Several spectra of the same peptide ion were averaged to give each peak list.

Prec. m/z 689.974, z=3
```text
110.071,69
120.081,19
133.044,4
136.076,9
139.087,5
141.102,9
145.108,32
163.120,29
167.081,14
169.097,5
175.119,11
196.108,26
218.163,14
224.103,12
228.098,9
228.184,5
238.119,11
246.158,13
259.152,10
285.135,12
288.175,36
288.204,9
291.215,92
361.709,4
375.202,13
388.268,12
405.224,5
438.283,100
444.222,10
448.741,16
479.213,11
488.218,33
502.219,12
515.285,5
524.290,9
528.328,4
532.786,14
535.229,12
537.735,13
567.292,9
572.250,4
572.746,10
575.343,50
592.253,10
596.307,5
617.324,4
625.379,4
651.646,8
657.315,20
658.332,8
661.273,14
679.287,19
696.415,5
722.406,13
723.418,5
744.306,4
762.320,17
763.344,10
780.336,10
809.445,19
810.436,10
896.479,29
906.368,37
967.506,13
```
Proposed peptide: [+144.1021]-TEC[+57.0215]GSTGS[+79.9663]PASSFHFK[+144.1021] (98%)
Modifications: an iTRAQ 4-plex tag on the N-terminus, carbamidomethylation on C3, phosphorylation on S8 and an iTRAQ 4-plex tag on K16
Elemental formula: C80[13C]6H131N22[15N]2O31PS
Calculated mass: 2066.9012 Da
Cleavages seen: 14 of 15
Organism: Mus musculus
Residues the ladder does not order: G7-S8
Interpreted peaks:
| m/z | ion |
|---|---|
| 291.215 | y1 |
| 438.283 | y2 |
| 575.343 | y3 |
| 288.175 | y3++ |
| 722.406 | y4 |
| 361.709 | y4++ |
| 809.445 | y5 |
| 405.224 | y5++ |
| 896.479 | y6 |
| 448.741 | y6++ |
| 967.506 | y7 |
| 532.786 | y8++ |
| 246.158 | b1 |
| 375.202 | b2 |
| 535.229 | b3 |
| 592.253 | b4 |
| 679.287 | b5 |
| 780.336 | b6 |
| 567.292 | y9-H3PO4++ |
| 661.273 | b5-H2O |
| 762.320 | b6-H2O |
| 906.368 | b8-H3PO4 |
| 218.163 | a1 |
| 657.315 | precursor-H3PO4+++ |
| 141.102 | PA-CO internal |
| 169.097 | PA internal |
| 285.135 | FH internal |
| 110.071 | Imm-H |
| 120.081 | Imm-F |
| 133.044 | Imm-C(cam) |
| 145.108 | cleaved tag |
| 723.418 | y4 M+1 |
| 810.436 | y5 M+1 |

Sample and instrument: Taxon: Mus musculus. For these spectra the fragmentation method was HCD.